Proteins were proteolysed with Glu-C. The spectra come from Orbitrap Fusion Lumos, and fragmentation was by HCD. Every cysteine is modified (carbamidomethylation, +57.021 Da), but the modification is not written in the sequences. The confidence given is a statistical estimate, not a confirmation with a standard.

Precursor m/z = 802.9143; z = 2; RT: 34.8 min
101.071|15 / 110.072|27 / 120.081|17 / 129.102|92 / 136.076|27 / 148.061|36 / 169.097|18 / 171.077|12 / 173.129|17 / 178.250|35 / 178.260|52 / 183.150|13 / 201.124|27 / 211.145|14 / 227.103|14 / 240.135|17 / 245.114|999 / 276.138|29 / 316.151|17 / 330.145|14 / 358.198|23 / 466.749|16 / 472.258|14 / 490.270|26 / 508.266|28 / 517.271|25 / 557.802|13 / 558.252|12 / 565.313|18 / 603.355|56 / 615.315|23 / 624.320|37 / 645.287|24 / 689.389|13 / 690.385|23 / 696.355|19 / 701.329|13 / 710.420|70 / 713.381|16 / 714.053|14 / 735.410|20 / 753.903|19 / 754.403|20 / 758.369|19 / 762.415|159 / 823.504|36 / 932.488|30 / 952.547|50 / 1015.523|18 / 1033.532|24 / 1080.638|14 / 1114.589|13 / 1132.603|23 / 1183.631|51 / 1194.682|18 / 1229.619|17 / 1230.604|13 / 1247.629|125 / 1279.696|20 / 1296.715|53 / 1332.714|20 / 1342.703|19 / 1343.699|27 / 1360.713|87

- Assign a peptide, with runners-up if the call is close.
  M[+15.9949]KTILSNQTVDIPE, probability 98%

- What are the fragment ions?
  101.071 Imm-Q, 148.061 y1, 173.129 int(LS-CO), 183.150 int(IP-CO), 201.124 int(LS), 211.145 int(IP), 227.103 y2-H2O, 245.114 y2, 276.138 b2, 316.151 int(TVD), 358.198 y3, 466.749 b8++, 472.258 b4-H2O, 490.270 b4, 508.266 b9-H2O++, 517.271 b9++, 557.802 b10-H2O++, 603.355 b5, 615.315 b11-H2O++, 624.320 b11++, 690.385 b6, 932.488 b8, 1015.523 b9-H2O, 1033.532 b9, 1114.589 b10-H2O, 1132.603 b10, 1183.631 b11-CH4SO, 1229.619 b11-H2O, 1230.604 b11-NH3, 1247.629 b11, 1296.715 b12-CH4SO, 1332.714 a12, 1342.703 b12-H2O, 1343.699 b12-NH3, 1360.713 b12

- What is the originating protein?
  Large ribosomal subunit protein uL6 (RPL9, P32969), residues 1 to 14.

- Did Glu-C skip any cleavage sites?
  No missed sites.

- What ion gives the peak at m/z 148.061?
  For m/z 148.061, the assignment is y1: the last residue (E), charge 1+.

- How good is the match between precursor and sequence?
  The calculated m/z equals 802.9136; accordingly, the error equals +0.8 ppm.